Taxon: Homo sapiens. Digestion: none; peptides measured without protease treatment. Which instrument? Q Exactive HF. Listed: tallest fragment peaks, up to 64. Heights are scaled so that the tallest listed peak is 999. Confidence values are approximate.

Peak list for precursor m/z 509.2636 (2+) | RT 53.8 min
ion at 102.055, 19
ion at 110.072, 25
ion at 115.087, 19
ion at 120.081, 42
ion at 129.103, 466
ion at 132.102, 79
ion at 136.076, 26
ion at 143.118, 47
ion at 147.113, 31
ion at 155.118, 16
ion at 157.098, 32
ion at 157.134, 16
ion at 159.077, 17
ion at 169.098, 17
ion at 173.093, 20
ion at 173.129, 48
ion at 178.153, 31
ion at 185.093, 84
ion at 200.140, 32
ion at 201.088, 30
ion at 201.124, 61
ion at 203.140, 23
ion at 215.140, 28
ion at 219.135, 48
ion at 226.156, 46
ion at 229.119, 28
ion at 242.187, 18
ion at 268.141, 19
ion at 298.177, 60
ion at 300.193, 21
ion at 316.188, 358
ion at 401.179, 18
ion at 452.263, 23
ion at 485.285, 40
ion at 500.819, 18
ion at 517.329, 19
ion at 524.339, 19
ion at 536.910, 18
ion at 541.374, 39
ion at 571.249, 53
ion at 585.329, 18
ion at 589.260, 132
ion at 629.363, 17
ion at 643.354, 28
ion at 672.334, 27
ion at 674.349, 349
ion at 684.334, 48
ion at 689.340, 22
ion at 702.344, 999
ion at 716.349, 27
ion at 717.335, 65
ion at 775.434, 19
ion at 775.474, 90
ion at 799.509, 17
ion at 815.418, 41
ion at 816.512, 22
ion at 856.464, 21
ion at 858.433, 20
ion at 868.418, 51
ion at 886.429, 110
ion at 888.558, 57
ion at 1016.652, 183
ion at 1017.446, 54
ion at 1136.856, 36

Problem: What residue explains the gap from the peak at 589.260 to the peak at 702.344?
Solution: Gap 113.084: leucine or isoleucine (L/I), residue mass 113.084.

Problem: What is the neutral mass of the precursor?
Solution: 1016.513 Da, calculated as (m/z − 1.00728) × 2.

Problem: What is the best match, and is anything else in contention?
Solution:
1) REDTSLPSL	near certain

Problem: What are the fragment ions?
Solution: y1 132.10 | y2 219.14 | y3 316.19 | b3 401.18 | b5 589.26 | b6 702.34 | b8 886.43 | y2-H2O 201.12 | y3-H2O 298.18 | b2-H2O 268.14 | b5-H2O 571.25 | b6-H2O 684.33 | b8-H2O 868.42 | a6 674.35 | a8 858.43 | PS-CO internal 157.10 | PS internal 185.09 | imm. E 102.06